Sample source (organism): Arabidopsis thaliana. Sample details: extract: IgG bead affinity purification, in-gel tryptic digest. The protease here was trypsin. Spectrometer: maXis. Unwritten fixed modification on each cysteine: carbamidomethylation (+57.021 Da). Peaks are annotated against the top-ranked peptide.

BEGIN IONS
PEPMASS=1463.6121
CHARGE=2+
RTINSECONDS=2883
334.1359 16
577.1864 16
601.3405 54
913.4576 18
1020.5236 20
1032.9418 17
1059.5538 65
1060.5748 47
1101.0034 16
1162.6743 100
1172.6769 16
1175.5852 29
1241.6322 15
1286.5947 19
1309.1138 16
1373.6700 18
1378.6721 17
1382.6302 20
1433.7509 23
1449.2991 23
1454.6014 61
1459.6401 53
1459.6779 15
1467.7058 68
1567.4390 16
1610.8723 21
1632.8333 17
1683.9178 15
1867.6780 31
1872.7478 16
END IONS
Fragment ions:
y5: 601.3405
y9: 1059.5538
b16: 1867.6780
y13-H2O: 1459.6779
precursor-H2O^2: 1454.6014
Assignment: GEETQEMQEEEEESSDPVFDNAIQR
Assignment confidence: tentative
Measured neutral mass: 2925.210 Da